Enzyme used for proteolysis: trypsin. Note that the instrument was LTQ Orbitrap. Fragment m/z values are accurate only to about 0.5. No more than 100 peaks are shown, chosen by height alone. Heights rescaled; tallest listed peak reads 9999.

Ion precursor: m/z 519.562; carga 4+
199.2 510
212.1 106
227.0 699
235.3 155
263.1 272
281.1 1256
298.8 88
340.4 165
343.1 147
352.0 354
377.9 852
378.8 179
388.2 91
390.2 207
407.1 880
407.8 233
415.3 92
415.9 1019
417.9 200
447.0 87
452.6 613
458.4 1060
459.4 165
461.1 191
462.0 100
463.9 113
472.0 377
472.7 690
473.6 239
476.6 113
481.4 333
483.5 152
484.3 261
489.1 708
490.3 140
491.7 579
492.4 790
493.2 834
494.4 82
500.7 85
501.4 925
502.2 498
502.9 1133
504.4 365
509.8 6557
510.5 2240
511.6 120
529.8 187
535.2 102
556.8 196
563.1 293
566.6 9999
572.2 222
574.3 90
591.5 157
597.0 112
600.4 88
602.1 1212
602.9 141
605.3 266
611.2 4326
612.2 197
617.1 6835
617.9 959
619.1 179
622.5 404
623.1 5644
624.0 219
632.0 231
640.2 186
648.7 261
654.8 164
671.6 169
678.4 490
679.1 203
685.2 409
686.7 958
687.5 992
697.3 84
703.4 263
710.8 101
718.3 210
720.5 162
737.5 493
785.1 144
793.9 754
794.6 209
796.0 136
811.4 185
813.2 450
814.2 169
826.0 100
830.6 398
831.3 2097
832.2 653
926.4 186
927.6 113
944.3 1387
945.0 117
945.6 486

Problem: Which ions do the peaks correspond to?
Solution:
ion	m/z
y9++	509.8
y10++ +I	566.6
y10+++	377.9
y11++ +L	623.1
y12++ +Q	686.7
y12+++	458.4
y14++ +LT	793.9
y16+++ +YV	617.1
b2 +LI	227.0
b3 +Y	390.2
b4 +V	489.1
b5 +L	602.1
b6 +T	703.4
b7 +Q	831.3
b6-H2O	685.2
b8 or y8-NH3	944.3
b4 isotope	490.3
b7 isotope	832.2

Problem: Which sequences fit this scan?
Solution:
1) LIYVLTQLIGQHVDVHVK	0.99

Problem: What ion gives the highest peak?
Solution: The peak at m/z 566.6 is assigned to y10++, which represents the last 10 residues (IGQHVDVHVK), charge 2+.

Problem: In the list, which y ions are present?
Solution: y9, y10, y11, y12, y14 and y16.